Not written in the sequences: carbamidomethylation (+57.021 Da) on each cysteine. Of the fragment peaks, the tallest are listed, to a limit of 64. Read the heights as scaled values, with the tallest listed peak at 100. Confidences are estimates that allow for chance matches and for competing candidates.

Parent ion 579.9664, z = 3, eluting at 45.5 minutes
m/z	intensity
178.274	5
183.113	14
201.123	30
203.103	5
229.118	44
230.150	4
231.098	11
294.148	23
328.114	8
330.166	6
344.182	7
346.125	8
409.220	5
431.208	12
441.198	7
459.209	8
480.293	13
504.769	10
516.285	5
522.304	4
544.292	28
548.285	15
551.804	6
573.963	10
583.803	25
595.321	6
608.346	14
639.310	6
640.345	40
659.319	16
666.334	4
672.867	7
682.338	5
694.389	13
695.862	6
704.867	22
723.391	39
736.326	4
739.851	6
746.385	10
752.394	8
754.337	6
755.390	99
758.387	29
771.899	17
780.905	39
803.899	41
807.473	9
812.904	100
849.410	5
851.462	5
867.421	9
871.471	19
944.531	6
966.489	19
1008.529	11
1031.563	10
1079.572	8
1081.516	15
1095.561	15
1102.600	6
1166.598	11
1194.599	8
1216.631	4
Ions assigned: a2 201.123, internal TE-CO 203.103, b2 229.118, y2-CH4SO 230.150, internal TE 231.098, y2 294.148, internal DTE-H2O 328.114, b3 330.166, internal TEL 344.182, internal DTE 346.125, internal LASH 409.220, y3 431.208, b4-H2O 441.198, b4 459.209, y4-CH4SO 480.293, y8++ 504.769, y9-CH4SO++ 516.285, y4 544.292, y9++ 548.285, y10-CH4SO++ 551.804, precursor-H2O+++ 573.963, y10++ 583.803, y5-CH4SO 595.321, y11-CH4SO++ 608.346, y11++ 640.345, y5 659.319, y12-CH4SO++ 672.867, y6-CH4SO 694.389, y12-H2O++ 695.862, y12++ 704.867, y13-CH4SO++ 723.391, y13-H2O++ 746.385, y13++ 755.390, y6 758.387, y14-CH4SO++ 780.905, y14-H2O++ 803.899, y7-CH4SO 807.473, y14++ 812.904, b8-H2O 849.410, b8 867.421, y7 871.471, y8-CH4SO 944.531, y8 1008.529, y9-CH4SO 1031.563, b10 1079.572, y9 1095.561, y10-CH4SO 1102.600, y10 1166.598, b11 1194.599
Proposed peptide: IDTELASHIVDLHM[+15.9949]K
Match confidence: 0.99
Modifications: oxidation on M14 | Molecular formula: C75H124N20O25S | Calculated monoisotopic mass: 1736.8767 Da | Error: +0.4 ppm | Backbone bonds with an ion: 13 of 14 | Organism: Saccharomyces cerevisiae | Precursor neutral mass: 1736.877 Da | Residues whose order the peaks leave open: M14-K15

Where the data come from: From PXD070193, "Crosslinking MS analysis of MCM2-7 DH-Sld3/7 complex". The sample analysed here came from Saccharomyces cerevisiae. Sample conditions: run type: fraction series; material: purified MCM2-7 double hexamer-Sld3/Sld7 protein complex; treatment: BS3 crosslinking; dose: 5 mM BS3; extract: tryptic peptides, size exclusion enriched crosslinked peptides; fraction: SEC fraction 9. Enzymatic digestion was performed using trypsin. Spectra from Orbitrap Fusion Lumos.